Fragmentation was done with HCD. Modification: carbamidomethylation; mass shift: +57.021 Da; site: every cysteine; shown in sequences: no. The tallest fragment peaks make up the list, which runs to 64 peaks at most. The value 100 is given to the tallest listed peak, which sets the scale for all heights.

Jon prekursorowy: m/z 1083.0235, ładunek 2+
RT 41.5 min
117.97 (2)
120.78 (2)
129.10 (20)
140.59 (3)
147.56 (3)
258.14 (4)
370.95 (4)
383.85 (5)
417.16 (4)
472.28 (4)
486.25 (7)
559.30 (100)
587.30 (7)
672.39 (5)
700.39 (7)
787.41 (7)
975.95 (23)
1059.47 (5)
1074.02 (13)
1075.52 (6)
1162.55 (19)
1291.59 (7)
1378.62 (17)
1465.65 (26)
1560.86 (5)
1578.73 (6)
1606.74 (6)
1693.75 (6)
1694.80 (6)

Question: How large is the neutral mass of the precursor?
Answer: Result 2164.032 Da; calc: (m/z − 1.00728) × 2.

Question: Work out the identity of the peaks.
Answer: 258.14 -> int KE, 472.28 -> b4, 486.25 -> int LKED, 559.30 -> y4, 587.30 -> b5, 672.39 -> a6, 700.39 -> b6, 787.41 -> b7, 975.95 -> y17^2, 1074.02 -> parent-H2O^2, 1075.52 -> y9, 1162.55 -> y10, 1291.59 -> y11, 1378.62 -> b13, 1465.65 -> y13, 1578.73 -> y14, 1606.74 -> b15, 1693.75 -> y15

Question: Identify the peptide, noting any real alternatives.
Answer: TLKEDLSSESSSNEVPWTR
Confidence in the match: high, 99%
Close rivals: -

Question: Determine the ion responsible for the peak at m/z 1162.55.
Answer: mz=1162.55; ion=y10; description=the last 10 residues (SSSNEVPWTR), charge 1+

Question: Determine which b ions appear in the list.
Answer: b4, b5, b6, b7, b13 and b15.

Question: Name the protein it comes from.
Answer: Protein FAM221B (FAM221B, A6H8Z2), residues 123 to 141.